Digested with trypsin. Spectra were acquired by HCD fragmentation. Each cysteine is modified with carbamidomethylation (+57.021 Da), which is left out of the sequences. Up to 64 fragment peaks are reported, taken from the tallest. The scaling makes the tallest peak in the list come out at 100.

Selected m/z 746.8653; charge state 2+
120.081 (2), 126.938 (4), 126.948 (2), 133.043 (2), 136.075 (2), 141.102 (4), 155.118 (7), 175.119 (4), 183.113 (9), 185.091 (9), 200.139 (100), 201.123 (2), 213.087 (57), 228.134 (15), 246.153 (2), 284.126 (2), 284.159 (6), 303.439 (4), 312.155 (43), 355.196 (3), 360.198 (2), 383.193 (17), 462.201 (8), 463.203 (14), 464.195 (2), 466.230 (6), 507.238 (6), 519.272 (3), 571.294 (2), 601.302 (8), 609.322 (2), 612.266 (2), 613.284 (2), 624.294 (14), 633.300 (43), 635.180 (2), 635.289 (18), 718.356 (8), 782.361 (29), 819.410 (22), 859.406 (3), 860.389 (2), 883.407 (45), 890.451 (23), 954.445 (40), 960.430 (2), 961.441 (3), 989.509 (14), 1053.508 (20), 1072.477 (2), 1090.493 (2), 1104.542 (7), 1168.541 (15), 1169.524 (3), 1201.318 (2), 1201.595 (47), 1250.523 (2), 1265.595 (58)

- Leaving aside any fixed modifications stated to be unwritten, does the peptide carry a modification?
  Affirmative: oxidation on M10.

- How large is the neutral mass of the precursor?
  1491.716 Da, which is the difference m/z − 1.00728 multiplied by 2.

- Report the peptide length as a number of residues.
  13 residues long.

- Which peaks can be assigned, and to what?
  120.081 Imm-F, 175.119 y1, 185.091 int. PD-28, 200.139 a2, 213.087 int. PD, 228.134 b2, 246.153 y2, 312.155 int. PDV, 360.198 y3, 383.193 int. PDVA, 507.238 y4, 571.294 y5-64, 601.302 y11-64^2, 624.294 y11-18^2, 633.300 y11^2, 635.289 y5, 782.361 y6, 819.410 y7-64, 883.407 y7, 890.451 y8-64, 954.445 y8, 989.509 y9-64, 1053.508 y9, 1104.542 y10-64, 1168.541 y10, 1201.595 y11-64, 1265.595 y11

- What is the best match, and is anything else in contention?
  NIPDVATFQM(ox)NAR
Probability correct: 99%

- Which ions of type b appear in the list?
  b2.

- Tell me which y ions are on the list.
  y1, y2, y3, y4, y5, y6, y7, y8, y9, y10 and y11.